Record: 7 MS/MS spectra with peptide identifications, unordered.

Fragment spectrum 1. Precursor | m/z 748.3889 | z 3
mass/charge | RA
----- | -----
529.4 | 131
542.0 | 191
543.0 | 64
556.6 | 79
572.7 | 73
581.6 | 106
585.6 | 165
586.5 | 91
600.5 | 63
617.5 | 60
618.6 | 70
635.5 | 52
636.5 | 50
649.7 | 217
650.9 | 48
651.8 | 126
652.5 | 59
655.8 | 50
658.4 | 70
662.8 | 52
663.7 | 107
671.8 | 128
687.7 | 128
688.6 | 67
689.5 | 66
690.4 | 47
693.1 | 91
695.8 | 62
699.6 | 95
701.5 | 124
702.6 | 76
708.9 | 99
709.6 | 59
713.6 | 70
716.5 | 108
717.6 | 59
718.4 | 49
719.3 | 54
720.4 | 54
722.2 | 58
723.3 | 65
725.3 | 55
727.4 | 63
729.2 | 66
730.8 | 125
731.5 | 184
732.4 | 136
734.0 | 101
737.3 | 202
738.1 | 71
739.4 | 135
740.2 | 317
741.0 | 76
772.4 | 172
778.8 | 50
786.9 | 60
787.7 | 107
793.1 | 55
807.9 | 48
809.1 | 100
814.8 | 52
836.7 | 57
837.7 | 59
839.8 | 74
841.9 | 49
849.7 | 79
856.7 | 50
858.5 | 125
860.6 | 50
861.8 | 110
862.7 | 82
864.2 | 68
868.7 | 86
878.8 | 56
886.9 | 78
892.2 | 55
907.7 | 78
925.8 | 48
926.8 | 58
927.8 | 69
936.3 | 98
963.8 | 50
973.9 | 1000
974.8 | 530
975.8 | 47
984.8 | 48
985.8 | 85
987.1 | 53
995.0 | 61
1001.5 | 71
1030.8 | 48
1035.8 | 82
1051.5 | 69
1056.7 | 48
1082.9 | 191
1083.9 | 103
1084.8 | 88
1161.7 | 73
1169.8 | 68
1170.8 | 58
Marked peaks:
- 529.4: y5
- 542.0: y11++
- 581.6: b11++
- 585.6: y12++
- 600.5: y6
- 671.8: y7
- 687.7: b13++
- 860.6: b8
- 936.3: b19++
- 985.8: y10 or b20++
- 1082.9: y11
- 1083.9: y11 isotope
- 1161.7: b11
- 1169.8: y12
- 1170.8: y12 isotope
Potential peptides: {"QGAHFYGVTISPDQAAAGVVVR": 0.90}
Mass error: -2.0 ppm
Protein's organism: Selaginella moellendorffii
Residues whose order the peaks leave open: Q1-V8, T9-I10, P12-D13, Q14-A15, G18-V19, V20-R22

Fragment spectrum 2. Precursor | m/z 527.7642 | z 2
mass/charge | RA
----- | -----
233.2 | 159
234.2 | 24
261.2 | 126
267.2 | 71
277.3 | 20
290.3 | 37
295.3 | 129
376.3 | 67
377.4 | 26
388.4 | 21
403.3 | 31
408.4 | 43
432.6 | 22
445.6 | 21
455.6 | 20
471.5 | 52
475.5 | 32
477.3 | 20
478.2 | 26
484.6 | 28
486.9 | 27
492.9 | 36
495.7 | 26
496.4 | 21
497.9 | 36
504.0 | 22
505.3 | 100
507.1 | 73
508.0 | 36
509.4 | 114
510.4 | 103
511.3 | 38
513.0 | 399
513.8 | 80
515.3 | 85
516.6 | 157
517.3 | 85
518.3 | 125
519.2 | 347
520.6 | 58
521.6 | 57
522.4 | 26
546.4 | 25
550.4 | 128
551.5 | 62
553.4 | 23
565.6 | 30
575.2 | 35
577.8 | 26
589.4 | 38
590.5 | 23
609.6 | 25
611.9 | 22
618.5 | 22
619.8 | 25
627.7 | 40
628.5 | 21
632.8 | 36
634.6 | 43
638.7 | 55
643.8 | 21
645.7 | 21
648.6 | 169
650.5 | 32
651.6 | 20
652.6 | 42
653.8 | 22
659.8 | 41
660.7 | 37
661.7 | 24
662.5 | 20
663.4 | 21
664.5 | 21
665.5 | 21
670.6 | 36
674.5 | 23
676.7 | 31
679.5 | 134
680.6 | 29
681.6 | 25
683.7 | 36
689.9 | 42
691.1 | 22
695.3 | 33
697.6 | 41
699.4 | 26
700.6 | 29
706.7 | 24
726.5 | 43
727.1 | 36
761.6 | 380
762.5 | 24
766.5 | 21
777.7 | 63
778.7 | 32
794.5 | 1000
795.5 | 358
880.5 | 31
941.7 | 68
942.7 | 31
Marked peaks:
- 233.2: a2
- 261.2: b2
- 290.3: y2
- 376.3: b3
- 403.3: y3
- 477.3: a4
- 505.3: b4
- 519.2: precursor-H2O++
- 550.4: y4
- 551.5: y4 isotope
- 679.5: y5
- 680.6: y5 isotope
- 794.5: y6
- 795.5: y6 isotope
- 880.5: b7
Potential peptides: {"LFDEFLDR": 0.99}
Mass error: +0.7 ppm
Residues whose order the peaks leave open: L1-F2

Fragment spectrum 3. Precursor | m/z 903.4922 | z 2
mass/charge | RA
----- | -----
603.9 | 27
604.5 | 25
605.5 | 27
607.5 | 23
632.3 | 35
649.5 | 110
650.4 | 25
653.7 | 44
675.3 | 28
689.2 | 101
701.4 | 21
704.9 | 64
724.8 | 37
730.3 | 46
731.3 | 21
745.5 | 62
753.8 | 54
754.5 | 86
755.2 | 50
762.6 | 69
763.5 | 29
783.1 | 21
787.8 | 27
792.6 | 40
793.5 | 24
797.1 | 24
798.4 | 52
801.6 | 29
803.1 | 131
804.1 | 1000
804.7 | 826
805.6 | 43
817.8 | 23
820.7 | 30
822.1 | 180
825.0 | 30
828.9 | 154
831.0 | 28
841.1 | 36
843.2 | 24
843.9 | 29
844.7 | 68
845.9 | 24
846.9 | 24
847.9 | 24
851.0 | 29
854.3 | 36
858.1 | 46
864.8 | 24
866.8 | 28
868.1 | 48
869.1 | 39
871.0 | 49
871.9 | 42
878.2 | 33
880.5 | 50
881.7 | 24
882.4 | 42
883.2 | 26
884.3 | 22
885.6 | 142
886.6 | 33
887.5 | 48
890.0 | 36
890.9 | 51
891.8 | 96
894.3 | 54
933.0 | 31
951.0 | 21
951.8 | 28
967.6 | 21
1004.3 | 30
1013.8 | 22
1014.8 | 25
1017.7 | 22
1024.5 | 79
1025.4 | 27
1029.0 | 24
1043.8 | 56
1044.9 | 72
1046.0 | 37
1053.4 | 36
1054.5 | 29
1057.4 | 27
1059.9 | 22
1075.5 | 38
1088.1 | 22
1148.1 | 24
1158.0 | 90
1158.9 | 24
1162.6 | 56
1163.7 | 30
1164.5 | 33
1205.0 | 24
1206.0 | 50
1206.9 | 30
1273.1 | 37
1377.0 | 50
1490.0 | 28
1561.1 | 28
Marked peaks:
- 632.3: b5-NH3
- 649.5: b5
- 650.4: b5 isotope
- 689.2: b12++
- 745.5: b6-NH3
- 762.6: b6
- 1044.9: y10
- 1046.0: y10 isotope
- 1158.0: y11
- 1158.9: y11 isotope
- 1377.0: b12
- 1490.0: b13
Potential peptides: {"FRDDDIPLAYVAIAVK": 0.98}
Mass error: -1.4 ppm
Residues whose order the peaks leave open: F1-D5, P7-A12, A14-K16

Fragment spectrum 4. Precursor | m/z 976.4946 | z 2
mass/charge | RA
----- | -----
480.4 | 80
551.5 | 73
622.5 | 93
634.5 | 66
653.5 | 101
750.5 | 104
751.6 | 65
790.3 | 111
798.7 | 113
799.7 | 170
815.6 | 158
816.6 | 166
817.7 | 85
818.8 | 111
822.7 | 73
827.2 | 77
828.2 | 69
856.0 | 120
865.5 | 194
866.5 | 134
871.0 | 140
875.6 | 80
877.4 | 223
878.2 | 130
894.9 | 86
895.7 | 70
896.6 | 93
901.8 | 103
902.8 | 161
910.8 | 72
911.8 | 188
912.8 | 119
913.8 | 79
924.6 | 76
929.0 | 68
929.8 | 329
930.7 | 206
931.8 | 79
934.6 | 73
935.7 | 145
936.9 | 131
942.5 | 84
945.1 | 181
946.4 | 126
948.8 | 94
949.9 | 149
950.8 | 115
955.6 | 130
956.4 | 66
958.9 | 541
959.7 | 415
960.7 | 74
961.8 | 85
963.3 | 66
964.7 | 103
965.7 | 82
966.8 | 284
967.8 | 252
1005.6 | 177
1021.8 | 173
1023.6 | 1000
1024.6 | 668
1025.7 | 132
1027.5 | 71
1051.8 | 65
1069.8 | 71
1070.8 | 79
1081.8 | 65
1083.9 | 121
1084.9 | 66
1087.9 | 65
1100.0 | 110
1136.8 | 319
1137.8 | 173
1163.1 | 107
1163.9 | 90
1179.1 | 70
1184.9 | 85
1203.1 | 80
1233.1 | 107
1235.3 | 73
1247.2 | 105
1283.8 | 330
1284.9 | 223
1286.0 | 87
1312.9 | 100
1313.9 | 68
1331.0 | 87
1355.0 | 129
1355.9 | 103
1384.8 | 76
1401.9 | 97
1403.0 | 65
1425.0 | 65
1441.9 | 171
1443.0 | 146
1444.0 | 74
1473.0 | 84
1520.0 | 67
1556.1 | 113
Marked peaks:
- 480.4: y4
- 551.5: y5
- 622.5: y6
- 750.5: y7
- 751.6: y7 isotope
- 798.7: b8-H2O
- 799.7: b8-NH3
- 816.6: b8
- 817.7: b8 isotope
- 865.5: y8
- 866.5: y8 isotope
- 911.8: b9-H2O
- 912.8: b9-H2O isotope
- 929.8: b9
- 930.7: b9 isotope
- 1005.6: y10-H2O
- 1023.6: y10
- 1024.6: y10 isotope
- 1069.8: b11-H2O
- 1070.8: b11-NH3
- 1087.9: b11
- 1136.8: y11
- 1137.8: y11 isotope
- 1283.8: y12
- 1284.9: y12 isotope
- 1312.9: b13-H2O
- 1331.0: b13
- 1355.0: y13
- 1355.9: y13 isotope
- 1384.8: b14-NH3
- 1401.9: b14
- 1403.0: b14 isotope
- 1441.9: y14
- 1443.0: y14 isotope
- 1473.0: b15
Potential peptides: {"QVAVLSAFLGTDQAAM[+15.9949]DAK": 0.99}
Mass error: +1.3 ppm
Residues whose order the peaks leave open: Q1-L5, G10-T11, M16-K19

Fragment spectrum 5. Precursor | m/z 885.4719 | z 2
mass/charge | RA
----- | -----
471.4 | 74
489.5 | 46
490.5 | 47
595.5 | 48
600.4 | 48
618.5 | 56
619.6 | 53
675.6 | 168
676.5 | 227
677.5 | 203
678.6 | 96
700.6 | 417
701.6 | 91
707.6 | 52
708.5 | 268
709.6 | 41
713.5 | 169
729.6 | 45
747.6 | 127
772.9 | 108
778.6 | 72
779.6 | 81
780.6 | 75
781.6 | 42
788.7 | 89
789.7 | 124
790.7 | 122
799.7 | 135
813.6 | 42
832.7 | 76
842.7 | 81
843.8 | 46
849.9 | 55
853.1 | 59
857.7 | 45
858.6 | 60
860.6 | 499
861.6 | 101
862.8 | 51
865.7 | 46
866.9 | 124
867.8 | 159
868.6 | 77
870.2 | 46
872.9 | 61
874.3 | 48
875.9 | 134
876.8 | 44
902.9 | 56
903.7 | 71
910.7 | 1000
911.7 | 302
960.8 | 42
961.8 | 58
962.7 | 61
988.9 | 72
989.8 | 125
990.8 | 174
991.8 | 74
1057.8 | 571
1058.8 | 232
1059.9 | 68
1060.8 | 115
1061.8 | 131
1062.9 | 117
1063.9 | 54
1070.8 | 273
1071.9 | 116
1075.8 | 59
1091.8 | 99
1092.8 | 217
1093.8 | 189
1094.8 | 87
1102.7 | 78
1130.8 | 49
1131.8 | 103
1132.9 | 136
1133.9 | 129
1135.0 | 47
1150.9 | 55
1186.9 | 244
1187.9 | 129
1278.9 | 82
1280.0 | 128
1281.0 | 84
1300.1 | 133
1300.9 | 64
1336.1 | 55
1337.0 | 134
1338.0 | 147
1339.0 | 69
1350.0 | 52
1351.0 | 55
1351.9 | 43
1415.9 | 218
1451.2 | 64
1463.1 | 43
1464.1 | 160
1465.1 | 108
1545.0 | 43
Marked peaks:
- 471.4: b4
- 700.6: y6
- 701.6: y6 isotope
- 713.5: b6
- 813.6: y7
- 842.7: b7-H2O
- 843.8: b7-H2O isotope
- 860.6: b7
- 861.6: b7 isotope
- 910.7: y8
- 911.7: y8 isotope
- 1057.8: y9
- 1058.8: y9 isotope
- 1070.8: b9
- 1071.9: b9 isotope
- 1186.9: y10
- 1187.9: y10 isotope
- 1338.0: b12
- 1339.0: b12 isotope
Potential peptides: {"IDEILEFPLPGLEER": 0.99}
Mass error: +2.6 ppm
Residues whose order the peaks leave open: I1-I4, P10-L12, E13-R15

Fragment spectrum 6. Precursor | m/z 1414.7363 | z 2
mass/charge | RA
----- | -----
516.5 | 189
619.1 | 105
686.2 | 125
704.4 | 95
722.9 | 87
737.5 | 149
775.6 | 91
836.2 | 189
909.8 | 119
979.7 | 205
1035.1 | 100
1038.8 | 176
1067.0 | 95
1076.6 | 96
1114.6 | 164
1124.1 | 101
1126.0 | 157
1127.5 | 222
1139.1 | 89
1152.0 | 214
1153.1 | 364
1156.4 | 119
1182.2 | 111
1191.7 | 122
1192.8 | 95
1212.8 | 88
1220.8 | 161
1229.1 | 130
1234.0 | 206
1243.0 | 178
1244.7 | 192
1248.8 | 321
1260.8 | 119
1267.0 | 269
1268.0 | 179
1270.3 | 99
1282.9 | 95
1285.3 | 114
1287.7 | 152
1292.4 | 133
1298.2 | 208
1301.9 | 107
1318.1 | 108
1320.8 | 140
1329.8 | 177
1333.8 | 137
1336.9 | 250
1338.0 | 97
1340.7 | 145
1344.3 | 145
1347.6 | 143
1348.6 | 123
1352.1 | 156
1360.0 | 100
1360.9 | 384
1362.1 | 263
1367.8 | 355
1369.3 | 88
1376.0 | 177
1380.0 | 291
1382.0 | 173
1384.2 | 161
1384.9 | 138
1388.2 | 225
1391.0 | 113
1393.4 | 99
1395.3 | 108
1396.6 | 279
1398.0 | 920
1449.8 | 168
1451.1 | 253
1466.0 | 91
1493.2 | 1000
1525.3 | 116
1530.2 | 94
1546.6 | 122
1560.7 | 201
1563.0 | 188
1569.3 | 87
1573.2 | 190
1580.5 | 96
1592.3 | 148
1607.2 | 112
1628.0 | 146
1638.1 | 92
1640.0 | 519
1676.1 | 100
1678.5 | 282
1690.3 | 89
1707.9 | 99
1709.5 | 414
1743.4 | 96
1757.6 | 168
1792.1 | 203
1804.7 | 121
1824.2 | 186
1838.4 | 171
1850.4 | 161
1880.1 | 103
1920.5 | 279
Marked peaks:
- 737.5: b6
- 909.8: y7
- 979.7: b8
- 1038.8: y8 or a9
- 1067.0: b9
- 1248.8: b11-H2O
- 1267.0: b11
- 1268.0: b11 isotope
- 1336.9: y11
- 1338.0: y11 isotope
- 1380.0: b12
- 1449.8: y12
- 1493.2: b13
- 1563.0: y13
- 1676.1: y14
- 1850.4: y16
Potential peptides: {"[+42.0106]-VNIRPDEISSIILGQIEQYDQEVK": 0.99}
Mass error: -0.8 ppm
Protein's organism: Selaginella moellendorffii
Residues whose order the peaks leave open: V1-D6, E7-I8, G14-E17, Q18-K24

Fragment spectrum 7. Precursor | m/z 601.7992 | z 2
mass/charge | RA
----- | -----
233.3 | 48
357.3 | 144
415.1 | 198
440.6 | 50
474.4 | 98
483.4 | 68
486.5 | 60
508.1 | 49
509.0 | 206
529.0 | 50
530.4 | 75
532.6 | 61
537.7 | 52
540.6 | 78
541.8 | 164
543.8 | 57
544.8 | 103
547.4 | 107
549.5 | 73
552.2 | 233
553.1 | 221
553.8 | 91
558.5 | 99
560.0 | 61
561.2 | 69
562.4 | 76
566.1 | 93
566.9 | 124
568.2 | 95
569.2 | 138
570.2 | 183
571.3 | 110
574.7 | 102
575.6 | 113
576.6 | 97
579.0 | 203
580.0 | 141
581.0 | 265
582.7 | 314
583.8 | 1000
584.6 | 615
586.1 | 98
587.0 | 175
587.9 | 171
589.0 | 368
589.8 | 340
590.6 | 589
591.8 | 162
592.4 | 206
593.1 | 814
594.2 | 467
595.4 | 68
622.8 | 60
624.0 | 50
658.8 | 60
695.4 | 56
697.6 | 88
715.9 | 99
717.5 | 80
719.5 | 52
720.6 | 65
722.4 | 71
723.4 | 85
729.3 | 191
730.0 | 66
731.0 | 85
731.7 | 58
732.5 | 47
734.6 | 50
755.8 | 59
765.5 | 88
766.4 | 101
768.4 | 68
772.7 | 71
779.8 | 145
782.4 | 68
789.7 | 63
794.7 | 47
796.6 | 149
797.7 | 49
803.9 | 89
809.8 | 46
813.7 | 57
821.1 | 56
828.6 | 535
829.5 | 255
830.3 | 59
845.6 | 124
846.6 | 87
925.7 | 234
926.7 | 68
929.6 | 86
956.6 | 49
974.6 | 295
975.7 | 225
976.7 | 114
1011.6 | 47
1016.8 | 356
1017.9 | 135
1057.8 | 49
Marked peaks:
- 357.3: b4-H2O
- 415.1: y7++
- 474.4: y4
- 509.0: y9++
- 558.5: y10++
- 593.1: precursor-H2O++
- 729.3: b7
- 828.6: y7
- 829.5: y7 isotope
- 929.6: y8
- 1016.8: y9
- 1017.9: y9 isotope
Potential peptides: {"SVSTPEQPETK": 0.95}
Mass error: +1.0 ppm
Residues whose order the peaks leave open: P5-Q7, P8-K11

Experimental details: The analysed material came from Selaginella moellendorffii. Proteolytic enzyme: trypsin. Mass spectrometer used: Orbitrap Fusion Lumos. MS2 resolution: low (0.5 m/z tolerance).